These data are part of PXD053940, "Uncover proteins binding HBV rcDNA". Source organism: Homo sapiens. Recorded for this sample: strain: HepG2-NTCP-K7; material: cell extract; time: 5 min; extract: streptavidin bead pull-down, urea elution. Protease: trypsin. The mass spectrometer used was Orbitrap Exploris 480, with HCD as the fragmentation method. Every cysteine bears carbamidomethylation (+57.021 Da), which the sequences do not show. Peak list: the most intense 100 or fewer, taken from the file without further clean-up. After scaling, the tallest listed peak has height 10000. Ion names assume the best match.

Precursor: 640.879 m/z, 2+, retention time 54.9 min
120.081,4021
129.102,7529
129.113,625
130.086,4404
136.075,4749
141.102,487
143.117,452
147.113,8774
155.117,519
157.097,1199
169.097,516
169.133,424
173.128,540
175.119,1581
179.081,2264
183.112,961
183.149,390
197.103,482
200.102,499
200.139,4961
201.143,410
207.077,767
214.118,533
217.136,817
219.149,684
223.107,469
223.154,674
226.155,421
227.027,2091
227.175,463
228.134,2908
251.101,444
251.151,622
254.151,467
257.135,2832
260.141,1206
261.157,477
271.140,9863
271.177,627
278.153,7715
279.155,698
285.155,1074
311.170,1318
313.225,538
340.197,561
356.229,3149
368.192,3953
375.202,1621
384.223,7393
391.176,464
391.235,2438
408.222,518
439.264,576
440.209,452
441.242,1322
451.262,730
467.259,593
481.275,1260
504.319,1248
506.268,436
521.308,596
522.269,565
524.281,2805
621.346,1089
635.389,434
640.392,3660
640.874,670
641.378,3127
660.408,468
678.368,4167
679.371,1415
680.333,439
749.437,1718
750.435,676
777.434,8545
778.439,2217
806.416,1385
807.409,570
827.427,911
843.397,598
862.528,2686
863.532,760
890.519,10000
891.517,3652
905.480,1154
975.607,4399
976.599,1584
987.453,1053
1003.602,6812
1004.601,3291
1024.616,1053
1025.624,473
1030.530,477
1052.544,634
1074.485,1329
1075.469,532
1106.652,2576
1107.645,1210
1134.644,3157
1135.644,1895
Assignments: y1-H2O at 129.10, immonium R at 129.11, y1-NH3 at 130.09, y1 at 147.11, b2 at 257.14, y2-H2O at 260.14, y2 at 278.15, y2 13C at 279.16, y3 at 391.24, y4 at 504.32, internal-PGPIGV at 521.31, b6 at 621.35, precursor^2 at 640.87, y6 at 660.41, b7 at 678.37, b7 13C at 679.37, a8 at 749.44, a8 13C at 750.44, b8 at 777.43, b8 13C at 778.44, a9 at 862.53, a9 13C at 863.53, b9 at 890.52, b9 13C at 891.52, a10 at 975.61, b10 at 1003.60, b10 13C at 1004.60, y10 at 1024.62, y10 13C at 1025.62, a11 at 1106.65, b11 at 1134.64, b11 13C at 1135.64
Peptide call: [Carbamyl]-GRPGPIGVLLMK (0.35); or none of these (0.65)
Observed mass: 1279.743 Da